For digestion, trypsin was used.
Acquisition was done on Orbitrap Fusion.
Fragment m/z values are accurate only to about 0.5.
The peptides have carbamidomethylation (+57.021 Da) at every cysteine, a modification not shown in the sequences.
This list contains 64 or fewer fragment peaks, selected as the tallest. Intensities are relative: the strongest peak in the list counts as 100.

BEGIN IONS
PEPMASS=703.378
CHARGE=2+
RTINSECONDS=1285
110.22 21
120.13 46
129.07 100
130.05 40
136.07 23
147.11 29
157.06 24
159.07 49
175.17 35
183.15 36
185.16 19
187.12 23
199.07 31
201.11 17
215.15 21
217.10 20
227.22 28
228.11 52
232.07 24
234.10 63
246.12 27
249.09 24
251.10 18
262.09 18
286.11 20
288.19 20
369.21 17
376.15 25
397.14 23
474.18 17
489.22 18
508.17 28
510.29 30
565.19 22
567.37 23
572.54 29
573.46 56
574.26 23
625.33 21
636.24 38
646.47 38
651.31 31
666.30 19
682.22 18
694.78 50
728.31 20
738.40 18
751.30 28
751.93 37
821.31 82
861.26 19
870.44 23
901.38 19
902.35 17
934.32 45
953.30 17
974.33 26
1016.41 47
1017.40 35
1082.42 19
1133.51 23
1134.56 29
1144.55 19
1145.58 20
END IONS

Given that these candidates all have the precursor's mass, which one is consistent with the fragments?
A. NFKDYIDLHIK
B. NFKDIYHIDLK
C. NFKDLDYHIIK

It is A, NFKDYIDLHIK.

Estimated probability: 99%
Matched peaks: 110.22 H immonium, 120.13 F immonium, 129.07 y1-H2O, 136.07 Y immonium, 147.11 y1, 234.10 a2, 262.09 b2, 397.14 y3, 510.29 y4, 625.33 y5, 646.47 y10++, 738.40 y6, 901.38 y7, 1016.41 y8, 1017.40 y8 iso1, 1144.55 y9